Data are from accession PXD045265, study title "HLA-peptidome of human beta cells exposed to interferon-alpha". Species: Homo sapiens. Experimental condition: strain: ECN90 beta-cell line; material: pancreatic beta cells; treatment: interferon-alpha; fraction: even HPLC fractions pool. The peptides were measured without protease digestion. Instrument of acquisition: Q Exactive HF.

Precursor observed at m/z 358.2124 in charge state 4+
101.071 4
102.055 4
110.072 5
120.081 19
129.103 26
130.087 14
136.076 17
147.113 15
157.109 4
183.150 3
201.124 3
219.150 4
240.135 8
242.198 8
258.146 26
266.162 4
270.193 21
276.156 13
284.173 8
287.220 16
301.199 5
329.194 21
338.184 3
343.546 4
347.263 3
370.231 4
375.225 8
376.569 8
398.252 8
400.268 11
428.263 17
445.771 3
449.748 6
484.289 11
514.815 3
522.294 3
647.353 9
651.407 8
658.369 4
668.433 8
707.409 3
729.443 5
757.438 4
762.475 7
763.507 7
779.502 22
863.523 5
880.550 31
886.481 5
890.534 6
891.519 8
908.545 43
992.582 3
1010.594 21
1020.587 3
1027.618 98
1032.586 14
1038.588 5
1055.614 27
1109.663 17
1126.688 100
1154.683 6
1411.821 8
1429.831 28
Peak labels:
147.113	y1 +K
276.156	y2 +E
375.225	y3 +V
522.294	y4 +F
1032.586	y8
270.193	b2 +RL
398.252	b3 +Q
651.407	b5 +PR
779.502	b6 +K
908.545	b7 +E
1055.614	b8 +F
1154.683	b9 +V
129.103	y1-H2O
130.087	y1-NH3
258.146	y2-H2O
762.475	b6-NH3
890.534	b7-H2O
891.519	b7-NH3
445.771	b7-H2O++
1038.588	b8-NH3
242.198	a2
880.550	a7
1027.618	a8
1126.688	a9
1429.831	p
658.369	int PRKEF
757.438	int PRKEFV
101.071	Imm-Q
102.055	Imm-E
120.081	Imm-F
What it could be:
1) RLQPRKEFVEK (near certain)
PTMs: none
Error: +0.3 ppm
Explained intensity: 69%
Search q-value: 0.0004
From protein: 2'-5'-oligoadenylate synthase 3 (OAS3, Q9Y6K5)
Protein positions: 18-28
Neutral mass: 1428.820 Da